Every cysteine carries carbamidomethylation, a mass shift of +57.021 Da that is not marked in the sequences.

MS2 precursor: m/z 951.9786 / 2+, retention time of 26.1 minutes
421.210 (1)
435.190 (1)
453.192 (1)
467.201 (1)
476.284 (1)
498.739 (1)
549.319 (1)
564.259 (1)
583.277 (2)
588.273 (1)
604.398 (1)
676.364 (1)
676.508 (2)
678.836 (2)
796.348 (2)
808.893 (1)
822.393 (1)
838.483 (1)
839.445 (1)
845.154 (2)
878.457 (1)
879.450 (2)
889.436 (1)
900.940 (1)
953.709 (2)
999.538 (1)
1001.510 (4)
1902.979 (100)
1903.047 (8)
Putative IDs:
  FAAYEKKYPEEASELK | good, 90%
Modifications: none; Error: +0.8 ppm; Explained intensity: 75%; Cleavages seen: 6 of 15; Measured neutral mass: 1901.943 Da; Order not fixed by the main ion series: A2-Y8, P9-E10, S13-E14, L15-K16
Assignments:
421.210 (1) = n/a
435.190 (1) = n/a
453.192 (1) = n/a
467.201 (1) = n/a
476.284 (1) = y4+
498.739 (1) = n/a
549.319 (1) = n/a
564.259 (1) = b5-H2O+
583.277 (2) = n/a
588.273 (1) = n/a
604.398 (1) = n/a
676.364 (1) = y6+
676.508 (2) = n/a
678.836 (2) = b11++
796.348 (2) = n/a
808.893 (1) = n/a
822.393 (1) = b14++
838.483 (1) = n/a
839.445 (1) = n/a
845.154 (2) = n/a
878.457 (1) = y15++
879.450 (2) = n/a
889.436 (1) = n/a
900.940 (1) = n/a
953.709 (2) = n/a
999.538 (1) = n/a
1001.510 (4) = b8+
1902.979 (100) = precursor+
1903.047 (8) = n/a

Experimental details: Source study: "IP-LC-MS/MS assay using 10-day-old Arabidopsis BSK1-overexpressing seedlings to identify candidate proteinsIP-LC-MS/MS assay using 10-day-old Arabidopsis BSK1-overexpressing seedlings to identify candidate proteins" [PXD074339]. Sample organism: Arabidopsis thaliana. The study seeks proteins that interact with the kinase BSK1 in Arabidopsis. Sample details: material: seedlings; time: 10 days; extract: anti-GFP immunoprecipitation. The protease used was trypsin. Tandem mass spectra were obtained on timsTOF Pro by means of CID fragmentation.